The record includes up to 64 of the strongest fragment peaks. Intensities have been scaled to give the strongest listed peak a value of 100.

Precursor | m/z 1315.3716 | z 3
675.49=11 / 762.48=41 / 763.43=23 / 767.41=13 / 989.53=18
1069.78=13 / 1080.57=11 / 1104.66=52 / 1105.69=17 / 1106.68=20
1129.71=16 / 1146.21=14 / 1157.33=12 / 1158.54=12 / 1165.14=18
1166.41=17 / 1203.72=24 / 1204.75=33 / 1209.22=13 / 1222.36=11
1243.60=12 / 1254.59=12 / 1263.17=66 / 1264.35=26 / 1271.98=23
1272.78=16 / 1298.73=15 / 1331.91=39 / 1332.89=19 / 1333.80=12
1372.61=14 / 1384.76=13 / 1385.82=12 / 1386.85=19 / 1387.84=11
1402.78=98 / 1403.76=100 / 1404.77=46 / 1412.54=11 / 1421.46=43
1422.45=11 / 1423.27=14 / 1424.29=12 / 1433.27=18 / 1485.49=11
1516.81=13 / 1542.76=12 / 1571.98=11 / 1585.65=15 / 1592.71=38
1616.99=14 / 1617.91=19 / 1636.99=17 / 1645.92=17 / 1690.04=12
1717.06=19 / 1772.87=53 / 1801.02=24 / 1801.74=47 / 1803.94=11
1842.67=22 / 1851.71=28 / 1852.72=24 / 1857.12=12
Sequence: VNVVLAGGGTAGHTSPLIATAQQLATIAQVDQVSC(cam)IGTPK, 90%
PTMs: carbamidomethylation on C35; Cleavages seen: 11 of 39; Source protein: UDP-N-acetylglucosamine--N-acetylmuramyl-(pentapeptide) pyrophosphoryl-undecaprenol N-acetylglucosamine transferase (murG, U1F9J0); Protein positions: 2-41
Assignments:
675.49 → y6
762.48 → y7
763.43 → y7 13C
767.41 → b9
989.53 → y9
1104.66 → y10
1105.69 → y10 13C
1203.72 → y11
1271.98 → b27++
1331.91 → y12
1332.89 → y12 13C
1384.76 → y13-H2O
1385.82 → y13-H2O 13C
1402.78 → y13
1403.76 → y13 13C
1542.76 → b32++
1616.99 → y15 or a18
1617.91 → y32++
1801.02 → y17
1857.12 → y38-H2O++

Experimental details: Sample species: Cutibacterium granulosum DSM 20700. Enzyme used for proteolysis: trypsin. Fragmentation was carried out by CID, with Orbitrap Fusion Lumos as the instrument. Low-resolution MS/MS; allow 0.5 m/z on fragment masses.